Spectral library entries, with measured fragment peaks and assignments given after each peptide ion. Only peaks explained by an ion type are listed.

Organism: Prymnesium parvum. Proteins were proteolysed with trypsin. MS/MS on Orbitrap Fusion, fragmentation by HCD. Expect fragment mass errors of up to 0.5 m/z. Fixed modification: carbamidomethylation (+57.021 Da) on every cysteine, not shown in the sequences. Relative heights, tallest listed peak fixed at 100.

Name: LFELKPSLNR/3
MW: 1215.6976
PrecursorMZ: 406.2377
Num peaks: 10
120.2 76 immonium F
145.1 11 y2++
157.2 8 y1-H2O
175.2 15 y1
233.2 18 a2
289.1 6 y2
489.3 9 y4
586.4 100 y5
714.4 19 y6
728.5 4 b6
Probability: 0.99